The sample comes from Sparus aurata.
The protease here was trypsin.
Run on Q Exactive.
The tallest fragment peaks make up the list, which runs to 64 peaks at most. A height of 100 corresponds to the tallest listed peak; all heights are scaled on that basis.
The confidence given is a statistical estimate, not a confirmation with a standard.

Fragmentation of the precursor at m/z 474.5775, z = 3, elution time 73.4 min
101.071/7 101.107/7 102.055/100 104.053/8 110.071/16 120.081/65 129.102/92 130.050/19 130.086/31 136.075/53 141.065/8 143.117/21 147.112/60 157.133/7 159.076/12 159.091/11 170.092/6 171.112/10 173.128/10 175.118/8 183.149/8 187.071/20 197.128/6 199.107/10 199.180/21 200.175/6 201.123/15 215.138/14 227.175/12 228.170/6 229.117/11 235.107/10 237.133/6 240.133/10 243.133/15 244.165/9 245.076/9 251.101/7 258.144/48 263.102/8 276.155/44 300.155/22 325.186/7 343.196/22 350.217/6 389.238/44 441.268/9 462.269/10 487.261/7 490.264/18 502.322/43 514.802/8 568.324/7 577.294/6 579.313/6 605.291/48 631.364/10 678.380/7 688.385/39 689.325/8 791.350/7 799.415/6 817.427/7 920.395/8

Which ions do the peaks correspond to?
147.112 → y1
276.155 → y2
389.238 → y3
502.322 → y4
631.364 → y5
688.385 → y6
817.427 → y7
228.170 → b2
343.196 → b3
490.264 → b4
605.291 → b5
791.350 → b7
920.395 → b8
129.102 → y1-H2O
130.086 → y1-NH3
258.144 → y2-H2O
799.415 → y7-H2O
325.186 → b3-H2O
101.107 → a1
200.175 → a2
462.269 → a4
577.294 → a5
159.076 → int EG-CO
187.071 → int EG
199.180 → int LL-CO
215.138 → int EL-CO
227.175 → int LL
235.107 → int DF-CO
243.133 → int EL
245.076 → int DE
263.102 → int DF
300.155 → int GEL
102.055 → immonium E
120.081 → immonium F

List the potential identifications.
1. KVDFDEGELLEK - 0.99